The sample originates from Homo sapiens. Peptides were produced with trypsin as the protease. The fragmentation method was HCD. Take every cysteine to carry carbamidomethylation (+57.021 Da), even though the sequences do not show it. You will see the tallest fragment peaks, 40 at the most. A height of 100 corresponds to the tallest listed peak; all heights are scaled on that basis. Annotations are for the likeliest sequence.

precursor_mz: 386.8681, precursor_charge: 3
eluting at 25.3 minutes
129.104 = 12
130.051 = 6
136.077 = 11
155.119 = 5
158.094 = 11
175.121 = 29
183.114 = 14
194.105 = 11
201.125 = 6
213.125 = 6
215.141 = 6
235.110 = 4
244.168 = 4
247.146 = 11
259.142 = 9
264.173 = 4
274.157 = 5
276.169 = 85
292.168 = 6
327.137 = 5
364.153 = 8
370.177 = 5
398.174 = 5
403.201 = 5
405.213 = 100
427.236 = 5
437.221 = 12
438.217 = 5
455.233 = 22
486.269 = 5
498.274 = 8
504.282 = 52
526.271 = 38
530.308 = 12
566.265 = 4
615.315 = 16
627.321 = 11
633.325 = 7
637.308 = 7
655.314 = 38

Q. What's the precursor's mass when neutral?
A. 1157.582 Da, obtained as 3 × (m/z − 1.00728).

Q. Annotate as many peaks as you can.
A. 175.12 (y1) | 276.17 (y2) | 405.21 (y3) | 504.28 (y4) | 633.33 (y5) | 292.17 (b2) | 455.23 (b3) | 526.27 (b4) | 655.31 (b5) | 158.09 (y1-NH3) | 259.14 (y2-NH3) | 194.11 (y3-H2O^2) | 486.27 (y4-H2O) | 615.32 (y5-H2O) | 274.16 (b2-H2O) | 437.22 (b3-H2O) | 637.31 (b5-H2O) | 264.17 (a2) | 427.24 (a3) | 498.27 (a4) | 627.32 (a5) | 235.11 (int. YA) | 327.14 (int. YY) | 364.15 (int. YAE) | 398.17 (int. YYA) | 136.08 (imm(Y))

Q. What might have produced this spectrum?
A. KYYAEVETR (high)